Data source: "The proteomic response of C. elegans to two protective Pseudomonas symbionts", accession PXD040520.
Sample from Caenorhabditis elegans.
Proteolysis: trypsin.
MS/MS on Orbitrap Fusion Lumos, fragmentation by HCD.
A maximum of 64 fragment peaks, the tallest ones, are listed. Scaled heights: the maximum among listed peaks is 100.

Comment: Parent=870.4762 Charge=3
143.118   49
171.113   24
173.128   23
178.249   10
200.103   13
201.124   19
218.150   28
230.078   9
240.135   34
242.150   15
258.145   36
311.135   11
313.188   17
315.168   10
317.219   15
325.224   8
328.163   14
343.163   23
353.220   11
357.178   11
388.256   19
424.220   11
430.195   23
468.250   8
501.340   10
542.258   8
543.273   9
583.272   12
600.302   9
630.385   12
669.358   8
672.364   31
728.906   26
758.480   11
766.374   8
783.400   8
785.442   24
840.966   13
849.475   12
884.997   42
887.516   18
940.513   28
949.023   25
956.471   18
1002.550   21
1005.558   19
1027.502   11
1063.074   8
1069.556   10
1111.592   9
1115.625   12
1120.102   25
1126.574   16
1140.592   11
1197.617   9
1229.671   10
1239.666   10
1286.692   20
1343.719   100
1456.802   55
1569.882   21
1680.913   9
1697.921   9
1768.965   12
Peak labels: y13 (1343.719), y14 (1456.802), a2 (143.118), y17++ (884.997), b3 (258.145), b3-H2O (240.135), y13++ (672.364), y2 (218.150), y18-NH3++ (940.513), y14++ (728.906), y18++ (949.023), y21++ (1120.102), y15++ (785.442), b2 (171.113), LND internal (343.163), SLND internal (430.195), y15 (1569.882), y9 (1002.550), y12 (1286.692), y19++ (1005.558), y2-NH3 (201.124), y4 (388.256), y8 (887.516), LQA internal (313.188), y3 (317.219), LQ internal (242.150), QAQ internal (328.163), QA internal (200.103), y16-NH3++ (840.966), y16++ (849.475), y17 (1768.965), y10 (1115.625), y6 (630.385), b6-NH3 (583.272), y7 (758.480), DLQ internal (357.178), b4-H2O (353.220), y5 (501.340), SLN internal (315.168), y11 (1229.671), y16-NH3 (1680.913), ND internal (230.078), b21++ (1111.592), y16 (1697.921), b6 (600.302), y20++ (1063.074), b5-NH3 (468.250)
Match: GISLNDLQAQLLGGNLDEKEIAVAK [very high, 99%]
PTMs: none; Formula: C113H193N31O39; Theoretical neutral mass: 2608.4072 Da; Precursor mass error: -0.2 ppm; Explained intensity: 84%; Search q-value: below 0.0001; Taxon: Caenorhabditis elegans; Observed mass: 2608.407 Da